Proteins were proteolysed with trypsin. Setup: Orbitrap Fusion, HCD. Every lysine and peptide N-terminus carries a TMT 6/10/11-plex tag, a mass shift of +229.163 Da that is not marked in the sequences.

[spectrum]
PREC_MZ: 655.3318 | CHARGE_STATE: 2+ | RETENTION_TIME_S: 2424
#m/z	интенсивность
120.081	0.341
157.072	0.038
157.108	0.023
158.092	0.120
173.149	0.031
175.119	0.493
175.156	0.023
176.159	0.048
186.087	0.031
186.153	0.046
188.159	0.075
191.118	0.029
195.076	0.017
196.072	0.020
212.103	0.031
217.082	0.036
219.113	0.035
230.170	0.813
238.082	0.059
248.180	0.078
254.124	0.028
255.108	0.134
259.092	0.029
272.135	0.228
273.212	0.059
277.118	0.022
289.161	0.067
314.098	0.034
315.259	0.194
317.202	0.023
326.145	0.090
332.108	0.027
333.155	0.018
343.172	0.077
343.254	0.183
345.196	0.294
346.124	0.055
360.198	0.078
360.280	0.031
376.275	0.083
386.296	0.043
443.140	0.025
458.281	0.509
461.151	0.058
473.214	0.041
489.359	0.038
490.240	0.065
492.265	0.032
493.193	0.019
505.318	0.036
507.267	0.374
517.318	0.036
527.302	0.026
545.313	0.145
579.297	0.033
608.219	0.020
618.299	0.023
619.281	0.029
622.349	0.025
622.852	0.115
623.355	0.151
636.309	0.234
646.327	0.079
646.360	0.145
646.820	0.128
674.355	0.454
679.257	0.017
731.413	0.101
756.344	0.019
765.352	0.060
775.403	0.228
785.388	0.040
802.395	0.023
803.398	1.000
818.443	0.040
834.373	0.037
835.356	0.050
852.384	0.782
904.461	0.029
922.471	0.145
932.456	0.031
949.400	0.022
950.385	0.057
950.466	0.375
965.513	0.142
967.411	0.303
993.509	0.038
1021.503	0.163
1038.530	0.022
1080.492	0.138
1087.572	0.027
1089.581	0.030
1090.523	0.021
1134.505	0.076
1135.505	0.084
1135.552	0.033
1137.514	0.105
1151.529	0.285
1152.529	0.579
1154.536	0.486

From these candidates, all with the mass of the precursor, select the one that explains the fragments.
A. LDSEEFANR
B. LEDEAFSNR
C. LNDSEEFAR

Selected: A, LDSEEFANR. b and y ions with a match: 16 for A, 6 for B and 4 for C.

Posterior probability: 99%
Interpreted peaks: 120.081 is Imm-F, 157.108 is y1-18, 158.092 is y1-17, 175.119 is y1, 186.087 is int(AN), 191.118 is int(FA-28), 217.082 is int(SE), 219.113 is int(FA), 230.170 is tag ion, 259.092 is int(EE), 272.135 is y2-17, 277.118 is int(EF), 289.161 is y2, 314.098 is int(DSE-18), 315.259 is a1, 332.108 is int(DSE), 333.155 is int(FAN), 343.172 is y3-17, 343.254 is b1, 346.124 is int(SEE), 360.198 is y3, 458.281 is b2, 461.151 is int(DSEE), 490.240 is y4-17, 493.193 is int(SEEF), 507.267 is y4, 517.318 is a3, 527.302 is b3-18, 545.313 is b3, 618.299 is y5-18, 619.281 is y5-17, 636.309 is y5, 646.327 is precursor-18(2+), 646.360 is a4, 646.820 is precursor-17(2+), 674.355 is b4, 765.352 is y6, 775.403 is a5, 785.388 is b5-18, 803.398 is b5, 834.373 is y7-18, 835.356 is y7-17, 852.384 is y7, 922.471 is a6, 932.456 is b6-18, 949.400 is y8-18, 950.385 is y8-17, 950.466 is b6, 967.411 is y8, 993.509 is a7, 1021.503 is b7, 1135.552 is b8